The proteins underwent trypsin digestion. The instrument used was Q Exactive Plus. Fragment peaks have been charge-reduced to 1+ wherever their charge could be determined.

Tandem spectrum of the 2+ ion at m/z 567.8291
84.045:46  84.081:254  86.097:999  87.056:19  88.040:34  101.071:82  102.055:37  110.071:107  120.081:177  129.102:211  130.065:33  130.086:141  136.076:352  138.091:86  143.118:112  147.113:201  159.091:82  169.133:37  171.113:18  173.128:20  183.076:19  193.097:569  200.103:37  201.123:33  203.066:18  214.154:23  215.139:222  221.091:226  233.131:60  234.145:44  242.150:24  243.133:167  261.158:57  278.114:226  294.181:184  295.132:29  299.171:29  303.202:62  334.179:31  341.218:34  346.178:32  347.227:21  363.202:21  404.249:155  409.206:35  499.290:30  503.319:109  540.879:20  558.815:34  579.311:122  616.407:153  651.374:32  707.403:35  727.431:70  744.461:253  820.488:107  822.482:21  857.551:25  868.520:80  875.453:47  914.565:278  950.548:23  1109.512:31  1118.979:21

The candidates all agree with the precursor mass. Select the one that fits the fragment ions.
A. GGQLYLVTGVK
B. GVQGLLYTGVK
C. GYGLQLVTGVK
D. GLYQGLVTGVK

It's C: GYGLQLVTGVK.

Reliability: secure, 99%
Annotation: 86.097 -> imm L/I, 193.097 -> a2, 136.076 -> imm Y, 914.565 -> y9, 84.081 -> imm K-NH3, 744.461 -> y7, 278.114 -> b3, 221.091 -> b2, 129.102 -> y1-H2O, 147.113 -> y1, 404.249 -> y4, 616.407 -> y6, 130.086 -> y1-NH3, 143.118 -> internal-GL-CO, 503.319 -> y5, 101.071 -> imm Q, 727.431 -> y7-NH3, 303.202 -> y3, 84.045 -> imm Q-NH3, 341.218 -> internal-QLV, 201.123 -> internal-VT, 299.171 -> internal-GLQ, 857.551 -> y8, 242.150 -> internal-LQ, 214.154 -> internal-LQ-CO, 173.128 -> internal-VT-CO, 171.113 -> internal-GL